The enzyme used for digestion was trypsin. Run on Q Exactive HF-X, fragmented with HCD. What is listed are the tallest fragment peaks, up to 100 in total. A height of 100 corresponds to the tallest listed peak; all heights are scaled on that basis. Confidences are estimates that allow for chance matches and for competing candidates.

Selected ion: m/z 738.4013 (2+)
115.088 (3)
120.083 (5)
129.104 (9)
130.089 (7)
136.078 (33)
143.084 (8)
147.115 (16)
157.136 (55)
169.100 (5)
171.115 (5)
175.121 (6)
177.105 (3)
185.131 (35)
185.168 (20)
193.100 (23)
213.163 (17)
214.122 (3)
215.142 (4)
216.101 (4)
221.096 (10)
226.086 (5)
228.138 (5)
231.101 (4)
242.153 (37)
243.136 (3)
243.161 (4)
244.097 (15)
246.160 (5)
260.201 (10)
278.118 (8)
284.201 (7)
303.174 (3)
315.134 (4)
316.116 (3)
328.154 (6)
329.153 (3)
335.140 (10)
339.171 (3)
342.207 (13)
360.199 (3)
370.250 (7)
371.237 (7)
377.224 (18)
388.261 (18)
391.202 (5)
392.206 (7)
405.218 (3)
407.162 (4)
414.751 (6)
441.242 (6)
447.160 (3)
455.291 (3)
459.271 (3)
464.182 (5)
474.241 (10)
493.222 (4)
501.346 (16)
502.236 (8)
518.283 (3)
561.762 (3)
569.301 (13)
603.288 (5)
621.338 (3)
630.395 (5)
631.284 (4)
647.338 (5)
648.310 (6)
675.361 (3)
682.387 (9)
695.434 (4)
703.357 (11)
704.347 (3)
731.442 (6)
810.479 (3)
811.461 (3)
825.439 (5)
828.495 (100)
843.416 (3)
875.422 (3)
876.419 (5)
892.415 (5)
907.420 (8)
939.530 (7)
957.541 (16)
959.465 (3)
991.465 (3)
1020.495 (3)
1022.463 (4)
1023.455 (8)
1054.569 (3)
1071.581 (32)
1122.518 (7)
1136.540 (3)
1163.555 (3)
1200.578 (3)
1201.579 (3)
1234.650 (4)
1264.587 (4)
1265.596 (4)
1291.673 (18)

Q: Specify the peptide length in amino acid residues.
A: 13 residues long.

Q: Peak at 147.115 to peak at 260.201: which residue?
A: Difference 113.086, in line with leucine or isoleucine (L/I) (residue mass 113.084).

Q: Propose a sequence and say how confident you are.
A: ALGYNEPTEIQIK, 0.99

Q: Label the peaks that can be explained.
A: 147.115: y_1 +K, 260.201: y_2 +I, 388.261: y_3 +Q, 501.346: y_4 +I, 630.395: y_5 +E, 731.442: y_6 +T, 828.495: y_7 +P, 414.751: y_7^2, 957.541: y_8 +E, 1071.581: y_9 +N, 1234.650: y_10 +Y, 1291.673: y_11 +G, 185.131: b_2 +AL, 242.153: b_3 +G, 405.218: b_4 +Y, 648.310: b_6 +NE, 129.104: y_1-H2O, 130.089: y_1-NH3, 370.250: y_3-H2O, 371.237: y_3-NH3, 810.479: y_7-H2O, 811.461: y_7-NH3, 939.530: y_8-H2O, 502.236: b_5-NH3, 631.284: b_6-NH3, 157.136: a_2, 377.224: a_4, 171.115: internal-LG, 193.100: internal-GY-CO, 215.142: internal-EI-CO, 216.101: internal-NE-CO, 221.096: internal-GY, 226.086: internal-NE-H2O, 231.101: internal-TE, 243.136: internal-EI, 244.097: internal-NE, 278.118: internal-YN, 328.154: internal-EPT, 335.140: internal-GYN, 407.162: internal-YNE, 441.242: internal-PTEI, 464.182: internal-GYNE, 569.301: internal-PTEIQ, 682.387: internal-PTEIQI, 136.078: Imm-Y

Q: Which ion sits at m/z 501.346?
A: m/z 501.346 is assigned as y_4, that is, the last 4 residues (IQIK), charge 1+.

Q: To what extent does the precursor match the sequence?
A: +14.4 ppm, based on a calculated m/z of 738.3907.

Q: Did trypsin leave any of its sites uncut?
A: None present.

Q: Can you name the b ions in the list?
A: b2, b3, b4 and b6.